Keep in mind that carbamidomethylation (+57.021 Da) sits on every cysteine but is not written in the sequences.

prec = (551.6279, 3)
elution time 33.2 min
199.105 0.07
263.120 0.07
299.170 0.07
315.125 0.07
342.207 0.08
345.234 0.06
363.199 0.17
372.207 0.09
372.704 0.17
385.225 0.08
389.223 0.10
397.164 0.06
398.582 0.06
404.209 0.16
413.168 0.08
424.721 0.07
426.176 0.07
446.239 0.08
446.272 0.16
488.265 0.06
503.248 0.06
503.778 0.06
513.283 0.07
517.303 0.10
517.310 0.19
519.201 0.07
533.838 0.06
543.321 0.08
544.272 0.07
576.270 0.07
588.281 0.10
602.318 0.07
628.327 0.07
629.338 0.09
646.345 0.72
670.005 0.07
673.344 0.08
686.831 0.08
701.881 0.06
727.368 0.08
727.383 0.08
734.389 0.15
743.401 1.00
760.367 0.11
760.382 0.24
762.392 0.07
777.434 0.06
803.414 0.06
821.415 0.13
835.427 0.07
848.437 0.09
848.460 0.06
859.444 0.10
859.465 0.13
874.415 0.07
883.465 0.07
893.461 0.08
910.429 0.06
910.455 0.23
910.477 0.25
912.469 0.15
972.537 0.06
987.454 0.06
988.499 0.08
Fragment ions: 446.272 is y4, 517.310 is y5, 646.345 is y6, 743.401 is y7, 372.207 is y7++, 988.499 is y10, 389.223 is b3, 910.477 is b8, 363.199 is y7-H2O++, 883.465 is y9-H2O, 734.389 is b6-H2O, 821.415 is b7-H2O
Likeliest peptide: KPYYISSAPEATGIR
Match confidence: 0.90
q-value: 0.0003
Species: Candidatus Lokiarchaeum
Neutral mass: 1651.862 Da

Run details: Material from Candidatus Lokiarchaeum ossiferum was analysed. Recorded for this sample: material: formaldehyde-crosslinked cell lysate; treatment: anti-Lokiactin antibody pull-down; extract: immunoprecipitation, on-bead digest. Proteins were digested with trypsin. These spectra were measured on timsTOF HT.